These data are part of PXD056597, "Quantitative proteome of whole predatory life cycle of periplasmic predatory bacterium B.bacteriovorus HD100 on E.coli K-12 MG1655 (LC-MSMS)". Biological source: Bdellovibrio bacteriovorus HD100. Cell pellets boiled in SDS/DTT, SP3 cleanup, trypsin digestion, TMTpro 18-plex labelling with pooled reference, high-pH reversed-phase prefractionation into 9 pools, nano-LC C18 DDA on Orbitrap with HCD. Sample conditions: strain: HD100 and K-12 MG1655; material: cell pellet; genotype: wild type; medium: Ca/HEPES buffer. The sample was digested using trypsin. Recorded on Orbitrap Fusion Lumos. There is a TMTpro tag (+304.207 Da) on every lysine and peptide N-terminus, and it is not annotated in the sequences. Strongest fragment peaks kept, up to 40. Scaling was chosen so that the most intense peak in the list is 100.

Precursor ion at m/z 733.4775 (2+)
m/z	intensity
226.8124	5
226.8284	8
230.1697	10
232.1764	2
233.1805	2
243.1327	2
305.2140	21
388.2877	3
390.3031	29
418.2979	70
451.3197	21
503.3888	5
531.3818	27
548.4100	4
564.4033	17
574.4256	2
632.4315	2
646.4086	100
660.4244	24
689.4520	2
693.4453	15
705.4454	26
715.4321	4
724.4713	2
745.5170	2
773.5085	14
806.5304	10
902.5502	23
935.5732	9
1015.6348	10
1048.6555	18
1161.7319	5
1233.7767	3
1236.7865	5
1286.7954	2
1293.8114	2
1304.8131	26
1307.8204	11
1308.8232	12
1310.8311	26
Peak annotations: 451.3197 y1, 564.4033 y2, 693.4453 y3, 806.5304 y4, 935.5732 y5, 1048.6555 y6, 418.2979 b1, 531.3818 b2, 660.4244 b3, 773.5085 b4, 902.5502 b5, 1015.6348 b6, 390.3031 a1, 503.3888 a2, 632.4315 a3, 745.5170 a4, 724.4713 prec-H2O(2+), 243.1327 internal LE, 305.2140 cleaved tag
What it could be:
1. ILEIELK, probability 0.99
Intensity explained: 55%
Bond coverage: 6 of 6
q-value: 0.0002
Protein: Heptosyltransferase (Bd2366, Q6MKM2)
Residues: 299-305
Order taken from the database: none